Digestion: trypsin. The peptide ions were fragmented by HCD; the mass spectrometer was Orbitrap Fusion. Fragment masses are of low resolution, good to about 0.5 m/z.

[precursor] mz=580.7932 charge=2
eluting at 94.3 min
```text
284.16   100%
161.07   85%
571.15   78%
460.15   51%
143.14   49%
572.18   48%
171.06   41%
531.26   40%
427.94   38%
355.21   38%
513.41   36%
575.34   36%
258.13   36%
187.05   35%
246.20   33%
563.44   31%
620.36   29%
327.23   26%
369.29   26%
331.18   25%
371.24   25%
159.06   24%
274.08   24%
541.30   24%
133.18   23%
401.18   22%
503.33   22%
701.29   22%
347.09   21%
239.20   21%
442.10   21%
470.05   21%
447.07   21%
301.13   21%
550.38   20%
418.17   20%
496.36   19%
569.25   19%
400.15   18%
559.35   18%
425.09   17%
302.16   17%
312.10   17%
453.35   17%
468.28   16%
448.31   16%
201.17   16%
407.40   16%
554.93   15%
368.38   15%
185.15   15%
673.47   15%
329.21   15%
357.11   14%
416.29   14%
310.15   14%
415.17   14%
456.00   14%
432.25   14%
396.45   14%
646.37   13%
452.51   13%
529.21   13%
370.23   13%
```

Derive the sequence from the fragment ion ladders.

Since the precursor at m/z 580.7932 has charge 2+, its neutral mass is 1159.572 Da.

y series, read from the C-terminus, starting from water plus a proton (19.018):
y2 161.07: +142.05 = a gap consistent with A + A
y ion 347.09: +186.02 = maybe W, or A + D, or E + G, or S + V; order not shown
y ion 460.15: +113.06 = L/I
y ion 620.36: +160.21 = C(+57.02)
Interval from the last y ion to the full peptide (MH+): 540.22 = a stretch of undetermined residues

b series, N-terminal end first, starting from the mass of a proton (1.007):
b2 171.06: +170.05 = maybe A + V, or G + L/I; order not shown
b3 284.16: +113.10 = L/I
b4 355.21: +71.05 = A
b5 541.30: +186.09 = W
b6 701.29: +159.99 = C(+57.02)

Sequence with mass gaps: {170.05}LAWC(cam)L{186.02}{142.05}. Leu and Ile weigh the same, so both are written L.

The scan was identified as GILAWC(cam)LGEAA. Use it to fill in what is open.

The gap of 170.05 is GI, calculated 170.106.
The gap of 186.02 is GE, calculated 186.064.
The gap of 142.05 is AA, calculated 142.074.
Peptide mass: 1159.570 Da (calculated).

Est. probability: 99%
Ions assigned:
* 284.16 = b3
* 161.07 = y2
* 460.15 = y5
* 143.14 = a2
* 171.06 = b2
* 355.21 = b4
* 620.36 = y6
* 327.23 = a4
* 159.06 = Imm-W
* 541.30 = b5
* 701.29 = b6
* 347.09 = y4